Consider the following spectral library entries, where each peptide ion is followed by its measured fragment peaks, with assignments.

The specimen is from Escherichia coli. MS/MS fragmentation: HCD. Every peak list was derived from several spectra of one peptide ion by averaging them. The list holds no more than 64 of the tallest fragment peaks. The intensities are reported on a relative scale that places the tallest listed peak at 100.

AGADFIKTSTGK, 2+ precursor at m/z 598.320
101.072 <25> = a2
102.055 <12>
110.072 <76>
112.051 <20>
112.087 <15>
115.087 <9>
120.081 <41> = F immonium
129.066 <55> = b2
129.102 <100> = y1-H2O
130.087 <40> = y1-NH3
136.062 <93>
136.076 <47>
141.066 <7> = int TG-H2O
141.103 <5>
143.118 <10>
147.113 <64> = y1
152.057 <35>
155.082 <31>
157.134 <5>
158.092 <12>
159.077 <8> = int TG
171.113 <10>
173.129 <12>
175.119 <34>
186.124 <12> = y2-H2O
187.072 <8> = int AD
200.103 <25> = b3
201.124 <14>
204.134 <34> = y2
212.103 <7>
233.165 <6>
235.108 <7> = int DF-CO
242.150 <7>
244.093 <18> = int GAD
244.165 <6>
263.102 <7> = int DF
272.172 <65>
302.152 <5>
305.182 <15> = y3
315.130 <33> = b4
334.140 <9> = int ADF
363.165 <6>
391.162 <9> = int GADF
392.213 <17> = y4
417.176 <8>
434.203 <16> = a5
441.258 <20> = y8^2
462.198 <25> = b5
475.252 <7> = y5-H2O
493.262 <44> = y5
498.771 <26> = y9^2
534.290 <28> = y10^2
547.287 <8> = a6
562.800 <42> = y11^2
575.282 <8> = b6
589.315 <20> = parent-H2O^2
603.347 <8> = y6-H2O
621.357 <71> = y6
716.432 <6> = y7-H2O
734.440 <54> = y7
804.424 <7> = b8
881.508 <41> = y8
996.536 <27> = y9
1067.564 <10> = y10
How sure: 99%

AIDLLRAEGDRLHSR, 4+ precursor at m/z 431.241
120.081 <43>
127.086 <26>
129.103 <18>
130.087 <6>
136.076 <16>
147.113 <9>
157.134 <77> = a2
158.093 <3> = y1-NH3
159.112 <6>
175.089 <19>
175.119 <15> = y1
185.129 <12> = b2
185.165 <19>
197.129 <5>
199.181 <5>
201.124 <20>
204.135 <8>
213.159 <9>
233.166 <2>
300.156 <3> = b3
305.182 <9>
334.702 <17> = y5^2
399.211 <5> = y3
420.726 <12> = y7^2
437.241 <5> = y11^3
469.263 <4>
474.937 <33> = y12^3
507.276 <6>
507.605 <13>
512.296 <6> = y4
513.279 <100> = y13^3
513.769 <4>
520.766 <6> = y9^2
550.973 <14> = y14^3
590.304 <5> = y10-NH3^2
638.842 <3>
646.845 <8> = y11-NH3^2
650.350 <35>
660.374 <9>
691.365 <4>
698.385 <4>
749.415 <8>
870.432 <6>
How sure: 99%

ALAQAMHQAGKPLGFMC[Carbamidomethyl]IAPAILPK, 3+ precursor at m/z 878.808
101.072 <7> = Q immonium
110.072 <9> = H immonium
120.081 <11> = F immonium
129.103 <31> = y1-H2O
130.087 <7> = y1-NH3
136.076 <10>
147.113 <22> = y1
152.057 <6>
157.134 <24> = a2
175.119 <12>
183.150 <13>
185.165 <6>
186.124 <5> = int GK
197.129 <5>
199.181 <5>
201.088 <6>
226.120 <5>
226.155 <18> = y2-H2O
230.113 <19>
239.114 <6>
244.166 <100> = y2
256.166 <9> = b3
266.125 <6> = int HQ
268.166 <8> = int PLG
310.151 <6>
343.198 <13>
357.250 <23> = y3
367.270 <6>
384.225 <5> = b4
387.239 <6>
415.234 <8> = int PLGF
455.261 <8> = b5
522.278 <5>
546.275 <7> = int PLGFM
638.424 <33> = y6
709.461 <31> = y7
723.363 <10> = b7
822.545 <9> = y8
826.923 <10> = b16^2
849.475 <41>
849.988 <50>
851.418 <13> = b8
856.913 <13>
861.435 <10>
869.902 <16>
906.938 <10> = b17^2
915.515 <5>
922.457 <18> = b9
928.492 <12>
963.478 <6> = b18^2
979.478 <11> = b10
982.577 <10> = y9
996.504 <9>
999.000 <15> = b19^2
1003.509 <12>
1028.595 <7>
1030.514 <16>
1083.044 <10> = b21^2
1107.573 <17> = b11
1113.612 <9> = y10
1139.589 <5> = b22^2
1242.691 <8>
1317.705 <10> = b13
1527.844 <7> = y14
How sure: 99%

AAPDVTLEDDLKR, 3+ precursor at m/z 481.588
120.081 <19>
129.103 <11>
130.086 <6>
133.061 <7>
136.076 <13>
136.087 <5>
143.081 <5> = b2
147.113 <9>
157.134 <7>
158.092 <7> = y1-NH3
159.092 <5>
159.113 <45>
173.128 <7>
175.119 <29> = y1
181.061 <5>
181.108 <5>
185.093 <10>
187.108 <14>
187.145 <10>
199.181 <5>
201.124 <8>
208.653 <7> = y3^2
213.087 <23>
215.103 <6>
215.139 <6>
216.098 <9>
243.133 <6>
245.124 <8>
249.160 <6>
253.093 <29>
260.196 <4>
262.152 <5>
279.100 <5>
303.214 <6> = y2
306.156 <14>
312.155 <8>
324.167 <8>
361.220 <8>
372.176 <6>
379.683 <6> = y6-NH3^2
388.688 <100>
395.191 <5>
413.202 <5>
416.156 <4>
416.298 <8> = y3
434.228 <5> = y11^3
439.193 <5>
444.742 <4> = y7^2
455.214 <4>
487.262 <4>
495.266 <8> = y8^2
504.246 <9>
505.242 <5>
506.254 <4>
524.284 <57>
531.327 <8> = y4
639.310 <80>
646.353 <15> = y5
651.309 <9>
745.455 <10>
775.396 <20> = y6
776.372 <42>
888.483 <12> = y7
989.531 <13> = y8
How sure: 99%